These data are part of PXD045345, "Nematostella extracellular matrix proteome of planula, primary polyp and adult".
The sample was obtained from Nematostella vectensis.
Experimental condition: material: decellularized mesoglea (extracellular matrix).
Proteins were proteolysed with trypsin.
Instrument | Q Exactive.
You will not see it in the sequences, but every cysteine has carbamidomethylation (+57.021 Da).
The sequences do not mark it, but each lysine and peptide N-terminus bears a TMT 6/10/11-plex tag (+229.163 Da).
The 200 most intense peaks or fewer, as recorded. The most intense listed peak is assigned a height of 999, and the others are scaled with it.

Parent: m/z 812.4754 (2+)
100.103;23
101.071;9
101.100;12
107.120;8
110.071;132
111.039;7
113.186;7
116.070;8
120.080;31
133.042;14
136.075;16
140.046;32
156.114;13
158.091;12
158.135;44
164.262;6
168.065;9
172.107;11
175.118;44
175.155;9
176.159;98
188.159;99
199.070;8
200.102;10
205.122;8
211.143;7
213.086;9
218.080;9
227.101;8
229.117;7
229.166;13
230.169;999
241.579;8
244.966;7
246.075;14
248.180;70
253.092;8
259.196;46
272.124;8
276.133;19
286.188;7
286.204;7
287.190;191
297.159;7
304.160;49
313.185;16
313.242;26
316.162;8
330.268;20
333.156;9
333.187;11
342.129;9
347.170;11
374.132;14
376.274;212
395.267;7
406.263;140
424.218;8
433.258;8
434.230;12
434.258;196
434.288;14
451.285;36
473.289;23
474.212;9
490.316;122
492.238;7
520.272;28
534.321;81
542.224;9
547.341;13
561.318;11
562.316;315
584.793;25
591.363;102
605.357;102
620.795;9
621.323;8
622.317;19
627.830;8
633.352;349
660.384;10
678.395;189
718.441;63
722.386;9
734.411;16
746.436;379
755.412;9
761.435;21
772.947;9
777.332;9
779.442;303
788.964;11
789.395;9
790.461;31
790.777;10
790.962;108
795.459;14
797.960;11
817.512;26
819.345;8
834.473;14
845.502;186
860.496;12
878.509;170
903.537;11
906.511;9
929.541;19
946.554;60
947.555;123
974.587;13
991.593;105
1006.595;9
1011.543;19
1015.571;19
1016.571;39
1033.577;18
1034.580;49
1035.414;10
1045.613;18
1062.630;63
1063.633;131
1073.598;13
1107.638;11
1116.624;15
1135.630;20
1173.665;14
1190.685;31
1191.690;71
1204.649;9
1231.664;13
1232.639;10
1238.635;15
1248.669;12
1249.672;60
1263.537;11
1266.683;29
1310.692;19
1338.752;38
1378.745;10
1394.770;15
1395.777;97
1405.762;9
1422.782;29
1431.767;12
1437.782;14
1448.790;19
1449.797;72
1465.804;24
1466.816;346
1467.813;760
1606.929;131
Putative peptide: GFQALVTSTNK
Confidence: 99%
Alternatives: -
Modified residues: only the fixed ones | Calculated monoisotopic mass: 1622.9398 Da | Mass error: -2.2 ppm | Intensity explained: 56% | Bond coverage: 10 of 10 | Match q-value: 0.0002 | Measured neutral mass: 1622.936 Da
Interpreted peaks: intact tag = 230.169; b5 = 746.436; b4 = 633.352; b3 = 562.316; y5 = 779.442; y1 = 376.274; b2 = 434.258; b1 = 287.190; y4 = 678.395; b6 = 845.502; y6 = 878.509; a2 = 406.263; y2 = 490.316; y7 = 991.593; a4 = 605.357; y3 = 591.363; a3 = 534.321; a5 = 718.441; y8 = 1062.630; b7 = 946.554; a1 = 259.196; y9 = 1190.685; immonium F = 120.080; a6 = 817.512; y2-NH3 = 473.289; y5-H2O = 761.435; int FQ = 276.133; b8-H2O = 1015.571; b8 = 1033.577; int QAL = 313.185; b9-H2O = 1116.624; y9-NH3 = 1173.665; y6-H2O = 860.496; b10 = 1248.669; int QA-CO = 172.107; int FQA = 347.170; int QA = 200.102; y4-H2O = 660.384; immonium Q = 101.071